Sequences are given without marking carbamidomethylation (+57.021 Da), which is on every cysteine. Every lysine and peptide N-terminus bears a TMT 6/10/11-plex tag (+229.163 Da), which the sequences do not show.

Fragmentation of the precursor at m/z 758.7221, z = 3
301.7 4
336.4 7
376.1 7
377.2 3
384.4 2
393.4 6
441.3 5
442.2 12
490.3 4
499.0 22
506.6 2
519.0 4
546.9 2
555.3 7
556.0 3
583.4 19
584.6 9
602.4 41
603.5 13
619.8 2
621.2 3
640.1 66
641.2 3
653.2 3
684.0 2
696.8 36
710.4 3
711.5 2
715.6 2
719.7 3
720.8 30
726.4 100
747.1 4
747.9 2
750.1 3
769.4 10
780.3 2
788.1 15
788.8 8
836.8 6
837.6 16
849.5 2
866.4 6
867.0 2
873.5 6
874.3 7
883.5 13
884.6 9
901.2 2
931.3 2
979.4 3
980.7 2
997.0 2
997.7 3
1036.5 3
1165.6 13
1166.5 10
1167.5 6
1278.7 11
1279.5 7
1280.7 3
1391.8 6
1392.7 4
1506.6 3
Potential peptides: {"FSVFYYEILNS[Phospho]PEK": "near certain"}
Modifications: phosphorylation on S11 | Molecular formula: C100[13C]8H159N18[15N]2O31P | Precursor error: +0.8 ppm | Explained intensity: 73% | Bonds covered: 8 of 13 | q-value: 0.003 | Specificity: one end was not made by the enzyme | Residues the ladder does not order: F1-F4, P12-K14
Labelled peaks: 602.4 [y3], 301.7 [y3^2], 769.4 [y4], 883.5 [y5], 442.2 [y5^2], 499.0 [y6^2], 555.3 [y7^2], 619.8 [y8^2], 710.4 [b4], 873.5 [b5], 1036.5 [b6], 1165.6 [b7], 583.4 [b7^2], 1278.7 [b8], 640.1 [b8^2], 1391.8 [b9], 696.8 [b9^2], 336.4 [y4-98^2], 866.4 [y5-17], 393.4 [y5-98^2], 788.1 [b11-98^2], 726.4 [parent-98^3], 603.5 [y3+i], 884.6 [y5+i], 1166.5 [b7+i], 1279.5 [b8+i], 1392.7 [b9+i]

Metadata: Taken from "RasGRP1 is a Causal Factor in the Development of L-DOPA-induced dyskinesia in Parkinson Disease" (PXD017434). The sample material stems from Mus musculus. Conditions of this sample: material: striatum; treatment: L-DOPA; extract: phosphopeptide enrichment (Fe-NTA). Protein digestion was performed with trypsin. Run on Orbitrap Fusion, fragmented with CID. MS2 resolution: low (0.5 m/z tolerance).